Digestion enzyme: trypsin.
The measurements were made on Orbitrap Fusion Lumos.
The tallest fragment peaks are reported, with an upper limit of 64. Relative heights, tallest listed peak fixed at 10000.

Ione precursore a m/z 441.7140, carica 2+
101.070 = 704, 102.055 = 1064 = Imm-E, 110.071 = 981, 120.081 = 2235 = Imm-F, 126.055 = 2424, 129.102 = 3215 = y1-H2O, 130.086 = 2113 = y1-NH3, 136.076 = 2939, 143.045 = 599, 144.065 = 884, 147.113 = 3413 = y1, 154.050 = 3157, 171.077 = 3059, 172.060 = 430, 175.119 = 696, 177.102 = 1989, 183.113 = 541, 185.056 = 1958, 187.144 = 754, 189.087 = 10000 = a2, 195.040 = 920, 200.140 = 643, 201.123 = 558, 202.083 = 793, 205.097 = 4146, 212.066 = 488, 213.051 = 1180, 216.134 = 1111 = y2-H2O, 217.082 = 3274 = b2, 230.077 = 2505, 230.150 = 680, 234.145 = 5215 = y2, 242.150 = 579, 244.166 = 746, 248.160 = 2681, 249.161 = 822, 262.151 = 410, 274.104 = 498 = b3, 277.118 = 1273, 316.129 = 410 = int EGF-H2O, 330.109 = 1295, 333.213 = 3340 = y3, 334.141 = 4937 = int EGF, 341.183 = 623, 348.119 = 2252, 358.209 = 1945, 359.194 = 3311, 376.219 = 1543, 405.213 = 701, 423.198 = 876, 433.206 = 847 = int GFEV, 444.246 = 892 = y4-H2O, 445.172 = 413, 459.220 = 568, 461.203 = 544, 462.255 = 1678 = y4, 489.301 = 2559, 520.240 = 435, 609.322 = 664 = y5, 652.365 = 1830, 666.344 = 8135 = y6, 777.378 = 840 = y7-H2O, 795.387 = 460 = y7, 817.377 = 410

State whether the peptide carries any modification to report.
No, none to report.

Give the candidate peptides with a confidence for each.
SEGFEVSK, probability 99%

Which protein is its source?
Profilin (g.13870, A0A1B6GYU7, Cuerna arida), residues 33 to 40.

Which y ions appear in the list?
y1, y2, y3, y4, y5, y6 and y7.

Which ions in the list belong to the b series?
b2 and b3.

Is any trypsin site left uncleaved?
None present.